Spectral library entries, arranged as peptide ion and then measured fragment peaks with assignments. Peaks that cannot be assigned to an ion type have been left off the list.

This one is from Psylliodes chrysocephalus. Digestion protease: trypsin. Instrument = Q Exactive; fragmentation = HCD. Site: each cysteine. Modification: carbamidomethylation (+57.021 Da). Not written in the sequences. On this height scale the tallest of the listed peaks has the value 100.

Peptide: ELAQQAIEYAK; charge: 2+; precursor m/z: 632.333
[101.071] 17 Imm-Q
[129.102] 27 y1-H2O
[130.086] 10 y1-NH3
[136.076] 11 Imm-Y
[147.113] 23 y1
[157.133] 14 internal LA-CO
[185.128] 26 internal LA
[200.103] 52 internal AQ
[215.139] 100 a2
[218.150] 18 y2
[225.123] 19 b2-H2O
[243.133] 45 b2
[257.123] 8 internal QQ
[296.161] 20 b3-H2O
[313.187] 16 internal LAQ
[314.170] 12 b3
[328.159] 9 internal AQQ
[381.213] 27 y3
[424.219] 18 b4-H2O
[466.746] 17 y8-H2O++
[467.241] 9 y8-NH3++
[510.256] 34 y4
[552.274] 11 b5-H2O
[623.334] 32 y5
[694.376] 45 y6
[805.406] 20 y7-NH3
[822.437] 42 y7
[933.469] 18 y8-NH3
[950.496] 17 y8
[1021.530] 34 y9
Estimated confidence: 99%